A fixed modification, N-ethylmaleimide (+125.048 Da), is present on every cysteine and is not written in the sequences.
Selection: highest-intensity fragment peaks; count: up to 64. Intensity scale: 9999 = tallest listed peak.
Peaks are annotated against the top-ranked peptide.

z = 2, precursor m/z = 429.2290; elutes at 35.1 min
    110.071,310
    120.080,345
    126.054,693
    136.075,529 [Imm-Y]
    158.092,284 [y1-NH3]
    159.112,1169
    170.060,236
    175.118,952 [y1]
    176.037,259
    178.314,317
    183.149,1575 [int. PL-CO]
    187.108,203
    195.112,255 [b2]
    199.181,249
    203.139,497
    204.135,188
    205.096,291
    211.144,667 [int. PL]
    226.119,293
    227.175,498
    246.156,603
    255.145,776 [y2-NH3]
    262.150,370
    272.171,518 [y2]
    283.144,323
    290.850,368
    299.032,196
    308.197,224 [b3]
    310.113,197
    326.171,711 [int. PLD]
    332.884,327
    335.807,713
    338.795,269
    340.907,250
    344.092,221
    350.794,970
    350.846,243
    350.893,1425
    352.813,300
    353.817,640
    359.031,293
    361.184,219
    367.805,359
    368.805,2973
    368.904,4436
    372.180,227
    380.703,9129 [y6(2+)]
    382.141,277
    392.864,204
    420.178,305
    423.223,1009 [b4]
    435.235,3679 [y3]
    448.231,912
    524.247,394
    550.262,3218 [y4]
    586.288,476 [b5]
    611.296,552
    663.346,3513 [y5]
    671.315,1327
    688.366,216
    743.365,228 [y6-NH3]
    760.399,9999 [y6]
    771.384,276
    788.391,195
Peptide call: PPLDYPR (high)
Modifications: none; Formula: C40H60N10O11; Theoretical neutral mass: 856.4443 Da; Mass error: -1.0 ppm; Intensity explained: 59%; Backbone bonds with an ion: 6 of 6; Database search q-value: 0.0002; Protein match: Nonribosomal peptide synthetase 4 (FGENESH: predicted gene_4.84, A0A0K3CCY9); Protein's organism: Rhodotorula toruloides; Measured neutral mass: 856.443 Da; Order not fixed by the main ion series: none

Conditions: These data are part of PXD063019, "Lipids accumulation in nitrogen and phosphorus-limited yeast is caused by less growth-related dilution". Organisms in this study: Yarrowia lipolytica and Rhodotorula toruloides. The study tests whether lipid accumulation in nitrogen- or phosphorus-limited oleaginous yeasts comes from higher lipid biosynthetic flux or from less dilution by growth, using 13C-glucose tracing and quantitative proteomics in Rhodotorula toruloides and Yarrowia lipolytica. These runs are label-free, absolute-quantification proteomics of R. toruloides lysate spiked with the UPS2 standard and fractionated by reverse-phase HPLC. Experimental condition: strain: IFO0880; material: cells; method: label-free data-dependent acquisition, Orbitrap Fusion Lumos. The protease used was trypsin. The data were collected using HCD fragmentation.